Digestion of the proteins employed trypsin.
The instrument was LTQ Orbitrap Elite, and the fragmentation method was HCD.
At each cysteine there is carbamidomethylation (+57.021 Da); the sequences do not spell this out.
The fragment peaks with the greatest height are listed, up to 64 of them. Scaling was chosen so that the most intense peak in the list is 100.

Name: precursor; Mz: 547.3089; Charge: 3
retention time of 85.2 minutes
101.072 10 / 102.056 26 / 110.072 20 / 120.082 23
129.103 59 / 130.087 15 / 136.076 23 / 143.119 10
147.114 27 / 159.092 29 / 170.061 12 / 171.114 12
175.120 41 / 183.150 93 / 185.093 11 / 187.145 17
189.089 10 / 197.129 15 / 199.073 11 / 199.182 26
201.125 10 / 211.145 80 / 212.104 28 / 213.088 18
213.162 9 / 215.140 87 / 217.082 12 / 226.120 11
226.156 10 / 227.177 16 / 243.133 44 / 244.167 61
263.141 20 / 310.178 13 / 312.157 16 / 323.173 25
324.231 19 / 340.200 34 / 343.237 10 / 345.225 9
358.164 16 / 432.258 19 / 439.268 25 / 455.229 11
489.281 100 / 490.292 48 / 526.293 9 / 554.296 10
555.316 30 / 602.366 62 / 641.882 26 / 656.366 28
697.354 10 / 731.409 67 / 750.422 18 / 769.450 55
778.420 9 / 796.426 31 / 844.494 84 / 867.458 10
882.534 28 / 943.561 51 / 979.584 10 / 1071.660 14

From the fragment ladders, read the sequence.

The precursor at m/z 547.3089 with charge 3+ has a neutral mass of 1638.905 Da.

Beginning at water plus a proton (19.018), read the y ions from the C-terminus:
y1 175.120: +156.102 = R
y3 345.225: +170.105 = possibly A + V, or G + L/I
y4 432.258: +87.033 = S
y5 489.281: +57.023 = G
y6 602.366: +113.085 = L/I
y7 731.409: +129.043 = E
y8 844.494: +113.085 = L/I
y9 943.561: +99.067 = V
y10 1071.660: +128.099 = K
Between the last y ion and the whole peptide (MH+): 568.25 = an unassigned stretch

b series, read from the N-terminus, starting from a proton (1.007):
b2 243.133: +242.126 = possibly E + L/I, or K + N
b3 358.164: +115.031 = D
b(n) 697.354: +339.190 = an unassigned stretch
b(n) 796.426: +99.072 = V

Given the precursor mass, the b ion at 358.164 and the y ion at 1071.660 break bonds that are 211.10 apart: possibly N + P

Result: [gap 242.126]D[gap 211.10]KVLELGS[gap 170.105]R, incomplete where a mass is shown. Each L may be isoleucine.

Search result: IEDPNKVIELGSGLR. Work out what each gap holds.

242.126: IE, 242.127 by calculation
211.10: PN, 211.096 by calculation
170.105: GL, 170.106 by calculation
Total: 1638.894 Da calculated, 1638.905 Da from the precursor.

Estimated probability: 99%
Peak identities:
immonium E	102.056
y1	175.120
a2	215.140
b2	243.133
internal-PNK	340.200
y3	345.225
b3	358.164
y4	432.258
internal-PNKV	439.268
internal-DPNK	455.229
y5	489.281
y6	602.366
y12++	641.882
b6	697.354
y7	731.409
b7-H2O	778.420
b7	796.426
y8	844.494
y9	943.561
y10	1071.660
Further peaks fit a co-eluting peptide: LPIITPDVPK/2 at m/z 546.84, with y1 147.114, b2 211.145, y2 244.167, b3 324.231, y3 343.237, y5 555.316, y6 656.366, y7 769.450, y8 882.534, y9 979.584